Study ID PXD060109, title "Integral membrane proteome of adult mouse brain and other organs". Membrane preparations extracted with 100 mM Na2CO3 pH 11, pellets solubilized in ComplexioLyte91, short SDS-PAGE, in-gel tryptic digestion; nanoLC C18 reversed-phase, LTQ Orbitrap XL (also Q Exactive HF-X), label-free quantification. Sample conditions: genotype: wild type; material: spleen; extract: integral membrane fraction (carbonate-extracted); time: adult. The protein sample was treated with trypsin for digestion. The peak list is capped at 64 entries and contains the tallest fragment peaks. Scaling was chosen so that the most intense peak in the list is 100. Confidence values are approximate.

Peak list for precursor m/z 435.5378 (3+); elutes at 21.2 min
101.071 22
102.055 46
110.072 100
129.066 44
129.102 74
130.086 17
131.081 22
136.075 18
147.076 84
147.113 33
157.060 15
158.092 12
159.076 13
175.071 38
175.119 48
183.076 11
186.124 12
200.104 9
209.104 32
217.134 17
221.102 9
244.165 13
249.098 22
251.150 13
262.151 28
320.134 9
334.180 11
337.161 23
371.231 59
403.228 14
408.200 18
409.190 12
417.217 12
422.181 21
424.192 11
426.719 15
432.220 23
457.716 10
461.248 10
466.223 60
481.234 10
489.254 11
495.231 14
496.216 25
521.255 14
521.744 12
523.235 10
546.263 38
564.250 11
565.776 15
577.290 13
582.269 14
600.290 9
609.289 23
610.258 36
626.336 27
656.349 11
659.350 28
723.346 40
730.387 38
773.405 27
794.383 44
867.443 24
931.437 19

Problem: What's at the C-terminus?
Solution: Arginine (R)

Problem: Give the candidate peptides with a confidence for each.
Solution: SSAQHALNSM[+15.9949]SR [confident]

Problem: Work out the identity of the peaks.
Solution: 101.07 (immonium Q), 110.07 (immonium H), 131.08 (internal SA-CO), 147.08 (a2), 157.06 (b2-H2O), 158.09 (y1-NH3), 159.08 (internal SA), 175.07 (b2), 175.12 (y1), 200.10 (internal AQ), 209.10 (internal HA), 262.15 (y2), 337.16 (internal AQH), 408.20 (internal AQHA), 409.19 (y3), 424.19 (internal SAQH), 432.22 (y4-CH4SO), 457.72 (y8-NH3++), 466.22 (y8++), 496.22 (y4), 521.26 (y9-H2O++), 521.74 (y9-NH3++), 546.26 (y5-CH4SO), 564.25 (b6-H2O), 565.78 (y10++), 577.29 (y11-CH4SO++), 582.27 (b6), 600.29 (y11-H2O++), 609.29 (y11++), 610.26 (y5), 659.35 (y6-CH4SO), 723.35 (y6), 730.39 (y7-CH4SO), 794.38 (y7), 867.44 (y8-CH4SO), 931.44 (y8)

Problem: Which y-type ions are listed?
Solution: y1, y2, y3, y4, y5, y6, y7, y8, y10 and y11.